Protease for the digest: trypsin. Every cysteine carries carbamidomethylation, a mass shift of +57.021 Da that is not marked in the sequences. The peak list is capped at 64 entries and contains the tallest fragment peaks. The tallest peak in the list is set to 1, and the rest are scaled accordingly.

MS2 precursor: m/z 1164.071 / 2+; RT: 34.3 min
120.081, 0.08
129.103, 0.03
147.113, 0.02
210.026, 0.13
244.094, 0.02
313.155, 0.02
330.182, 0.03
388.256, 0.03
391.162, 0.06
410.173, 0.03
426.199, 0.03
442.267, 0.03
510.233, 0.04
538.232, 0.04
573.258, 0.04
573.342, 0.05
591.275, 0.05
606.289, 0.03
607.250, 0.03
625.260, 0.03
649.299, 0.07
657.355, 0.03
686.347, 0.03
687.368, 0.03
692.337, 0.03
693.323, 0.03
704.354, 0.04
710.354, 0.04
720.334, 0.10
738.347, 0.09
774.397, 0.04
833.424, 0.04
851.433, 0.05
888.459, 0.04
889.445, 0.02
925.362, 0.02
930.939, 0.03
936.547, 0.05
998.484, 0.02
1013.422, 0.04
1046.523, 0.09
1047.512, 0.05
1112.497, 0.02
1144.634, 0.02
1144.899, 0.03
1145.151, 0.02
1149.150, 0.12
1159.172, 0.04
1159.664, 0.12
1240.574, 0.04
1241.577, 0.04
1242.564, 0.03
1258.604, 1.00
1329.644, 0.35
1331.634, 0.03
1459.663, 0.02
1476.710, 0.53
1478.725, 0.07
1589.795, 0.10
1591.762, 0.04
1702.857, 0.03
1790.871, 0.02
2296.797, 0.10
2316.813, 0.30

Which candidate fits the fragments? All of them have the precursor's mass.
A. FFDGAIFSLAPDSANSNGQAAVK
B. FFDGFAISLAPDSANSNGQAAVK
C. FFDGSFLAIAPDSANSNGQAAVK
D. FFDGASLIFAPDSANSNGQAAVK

Option D. Matched b and y ions stand at 12 for A, 11 for B, 11 for C and 17 for D.

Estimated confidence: very high, 99%
Peak labels: 120.081 imm F; 129.103 y1-H2O+; 147.113 y1+; 244.094 int. DGA; 388.256 y4+; 391.162 int. FDGA; 410.173 b3+; 510.233 a5+; 538.232 b5+; 573.342 y6+; 607.250 b6-H2O+; 625.260 b6+; 687.368 y7+; 710.354 a7+; 720.334 b7-H2O+; 738.347 b7+; 833.424 b8-H2O+; 851.433 b8+; 888.459 y9+; 998.484 b9+; 1046.523 y11+; 1240.574 y13-H2O+; 1241.577 y13-NH3+; 1258.604 y13+; 1329.644 y14+; 1459.663 y15-NH3+; 1476.710 y15+; 1589.795 y16+; 1702.857 y17+